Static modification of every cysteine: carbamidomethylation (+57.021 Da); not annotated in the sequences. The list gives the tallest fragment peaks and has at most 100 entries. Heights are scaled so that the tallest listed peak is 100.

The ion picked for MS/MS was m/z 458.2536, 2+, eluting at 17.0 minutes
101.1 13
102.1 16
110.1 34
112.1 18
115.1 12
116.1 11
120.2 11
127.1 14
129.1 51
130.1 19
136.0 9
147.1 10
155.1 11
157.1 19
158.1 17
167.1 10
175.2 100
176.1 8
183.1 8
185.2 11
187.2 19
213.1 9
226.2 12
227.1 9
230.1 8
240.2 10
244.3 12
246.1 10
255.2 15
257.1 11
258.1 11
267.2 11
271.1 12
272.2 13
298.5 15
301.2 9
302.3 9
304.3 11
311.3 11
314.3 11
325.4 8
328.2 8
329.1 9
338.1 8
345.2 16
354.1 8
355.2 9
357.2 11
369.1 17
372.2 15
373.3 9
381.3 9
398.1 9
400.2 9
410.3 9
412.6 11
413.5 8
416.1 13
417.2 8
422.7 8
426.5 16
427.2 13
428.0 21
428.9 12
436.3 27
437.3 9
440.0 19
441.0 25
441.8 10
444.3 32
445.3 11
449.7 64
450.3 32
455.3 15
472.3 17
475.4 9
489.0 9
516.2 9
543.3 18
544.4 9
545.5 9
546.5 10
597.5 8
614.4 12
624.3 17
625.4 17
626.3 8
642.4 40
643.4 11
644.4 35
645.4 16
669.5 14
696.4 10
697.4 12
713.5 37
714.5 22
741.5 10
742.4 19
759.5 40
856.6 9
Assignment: RDTAPTVR [99%]
Elemental formula: C37H66N14O13
Calculated monoisotopic mass: 914.4934 Da
Error: -0.8 ppm
Share of listed intensity explained: 34%
Backbone bonds with an ion: 6 of 7
Protein: VCP nuclear cofactor family member 1 (Vcf1, A2A6P4)
Residues: 45-52
Explained peaks: 175.2 -> y1; 449.7 -> prec-H2O(2+); 129.1 -> a1; 642.4 -> b6; 759.5 -> y7; 644.4 -> y6; 444.3 -> b4; 543.3 -> y5; 472.3 -> y4; 624.3 -> b6-H2O; 645.4 -> y6 M+1; 345.2 -> a3; 255.2 -> b2-NH3; 455.3 -> y4-NH3; 272.2 -> b2; 445.3 -> b4 M+1; 643.4 -> b6 M+1; 357.2 -> y3-H2O; 355.2 -> b3-H2O

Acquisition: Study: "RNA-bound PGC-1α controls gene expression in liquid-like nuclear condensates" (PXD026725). The sample was sourced from Mus musculus. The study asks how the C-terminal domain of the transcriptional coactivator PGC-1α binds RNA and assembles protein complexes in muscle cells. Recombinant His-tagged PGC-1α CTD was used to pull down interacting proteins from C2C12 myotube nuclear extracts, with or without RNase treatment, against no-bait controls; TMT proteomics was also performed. Cleaved with trypsin. Expect fragment mass errors of up to 0.5 m/z.